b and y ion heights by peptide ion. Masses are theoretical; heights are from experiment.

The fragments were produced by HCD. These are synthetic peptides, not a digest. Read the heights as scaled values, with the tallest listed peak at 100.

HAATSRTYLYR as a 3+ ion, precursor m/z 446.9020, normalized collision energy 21
175.119 , 4 y1;
209.103 , 21 b2;
280.140 , 1 b3;
312.664 , 3 b6++;
501.262 , 3 b9++;
530.283 , 7 y8++;
565.801 , 85 y9++;
582.793 , 7 b10++;
601.320 , 100 y10++;
614.330 , 2 y4;
715.377 , 3 y5

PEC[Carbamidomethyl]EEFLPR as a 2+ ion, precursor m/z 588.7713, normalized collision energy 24
227.103 , 60 b2;
272.172 , 36 y2;
385.256 , 10 y3;
387.133 , 9 b3;
532.324 , 14 y4;
661.367 , 11 y5;
790.409 , 33 y6;
950.440 , 100 y7;
1079.483 , 33 y8

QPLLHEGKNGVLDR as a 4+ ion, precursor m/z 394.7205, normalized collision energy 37
175.119 , 84 y1;
202.119 , 1 y3++;
226.119 , 3 b2;
290.146 , 34 y2;
375.532 , 9 y10+++;
403.230 , 100 y3;
494.265 , 2 y9++;
502.298 , 12 y4;
559.320 , 38 y5;
562.794 , 7 y10++;
673.363 , 21 y6;
775.410 , 5 b7;
858.479 , 10 y8;
987.522 , 10 y9

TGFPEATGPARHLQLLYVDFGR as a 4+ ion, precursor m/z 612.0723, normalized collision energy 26
159.076 , 7 b2;
175.119 , 1 y1;
232.140 , 1 y2;
297.156 , 1 y5++;
306.145 , 12 b3;
378.687 , 1 y6++;
379.209 , 7 y3;
435.229 , 1 y7++;
488.585 , 1 b14+++;
491.771 , 1 y8++;
494.236 , 9 y4;
526.279 , 3 b15+++;
532.240 , 1 b5;
555.801 , 1 y9++;
562.314 , 1 y14+++;
563.974 , 2 b16+++;
581.321 , 1 y15+++;
593.304 , 10 y5;
603.277 , 1 b6;
611.802 , 3 b12++;
615.004 , 1 y16+++;
618.328 , 1 b17+++;
638.683 , 2 y17+++;
668.344 , 1 b13++;
680.872 , 1 y11++;
681.697 , 3 y18+++;
714.048 , 100 y19+++;
732.373 , 2 b14++;
756.367 , 17 y6;
757.723 , 1 b21+++;
763.071 , 12 y20+++;
782.078 , 7 y21+++;
788.915 , 4 b15++;
794.441 , 1 y13++;
842.968 , 3 y14++;
845.457 , 4 b16++;
869.452 , 5 y7;
871.478 , 4 y15++;
922.002 , 3 y16++;
926.989 , 1 b17++;
957.521 , 6 y17++;
982.536 , 3 y8;
1022.042 , 2 y18++;
1070.568 , 1 y19++;
1110.594 , 1 y9

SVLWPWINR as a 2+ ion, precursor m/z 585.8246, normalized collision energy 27
175.119 , 1 y1;
187.108 , 15 b2;
289.162 , 1 y2;
300.192 , 18 b3;
343.193 , 14 y5++;
402.246 , 2 y3;
436.232 , 9 y6++;
486.271 , 9 b4;
492.774 , 1 y7++;
583.324 , 1 b5;
588.325 , 3 y4;
685.378 , 100 y5;
871.457 , 22 y6;
984.541 , 13 y7

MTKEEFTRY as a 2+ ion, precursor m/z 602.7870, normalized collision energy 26
182.081 , 12 y1;
233.095 , 12 b2;
338.182 , 3 y2;
361.190 , 7 b3;
439.230 , 5 y3;
486.743 , 100 y7++;
490.233 , 16 b4;
512.250 , 25 b8++;
537.267 , 42 y8++;
586.298 , 20 y4;
619.276 , 6 b5;
715.341 , 32 y5;
844.384 , 74 y6;
972.479 , 36 y7;
1073.526 , 15 y8

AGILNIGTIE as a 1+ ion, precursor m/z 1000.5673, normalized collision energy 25
148.060 , 1 y1;
242.150 , 15 b3;
261.145 , 4 y2;
355.234 , 14 b4;
362.192 , 3 y3;
419.214 , 7 y4;
469.277 , 63 b5;
532.298 , 33 y5;
582.361 , 100 b6;
639.382 , 16 b7;
646.341 , 24 y6;
740.430 , 30 b8;
759.425 , 8 y7;
853.514 , 25 b9;
872.509 , 1 y8;
929.530 , 1 y9

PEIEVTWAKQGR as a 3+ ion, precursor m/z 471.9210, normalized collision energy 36
175.119 , 14 y1;
227.103 , 60 b2;
232.140 , 14 y2;
244.651 , 4 y4++;
280.169 , 3 y5++;
340.187 , 17 b3;
360.199 , 44 y3;
373.209 , 12 y6++;
423.733 , 18 y7++;
469.229 , 26 b4;
473.267 , 8 y8++;
488.294 , 60 y4;
537.788 , 9 y9++;
559.331 , 100 y5;
568.298 , 7 b5;
594.330 , 3 y10++;
669.345 , 3 b6;
745.410 , 64 y6;
846.458 , 67 y7;
945.526 , 31 y8;
1074.569 , 21 y9

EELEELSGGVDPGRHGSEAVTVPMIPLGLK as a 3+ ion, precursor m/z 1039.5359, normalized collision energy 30
147.113 , 11 y1;
259.092 , 53 b2;
260.197 , 7 y2;
317.218 , 16 y3;
372.177 , 33 b3;
501.219 , 15 b4;
527.355 , 100 y5;
630.262 , 14 b5;
640.439 , 6 y6;
743.346 , 6 b6;
868.532 , 52 y8;
975.445 , 10 b19++;
980.046 , 54 y19++;
1068.649 , 5 y10;
1115.604 , 4 y22++;
1173.564 , 5 b23++;
1187.631 , 13 y24++;
1244.173 , 5 y25++;
1344.153 , 7 b26++

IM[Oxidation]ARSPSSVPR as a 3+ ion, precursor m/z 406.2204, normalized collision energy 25
175.119 , 6 y1;
261.127 , 3 b2;
272.172 , 9 y2;
321.682 , 5 y6++;
371.240 , 1 y3;
380.195 , 2 b7++;
443.249 , 2 y8++;
458.272 , 9 y4;
478.767 , 71 y9++;
488.265 , 2 b4;
545.304 , 9 y5;
552.285 , 100 y10++;
642.357 , 5 y6;
846.414 , 2 b8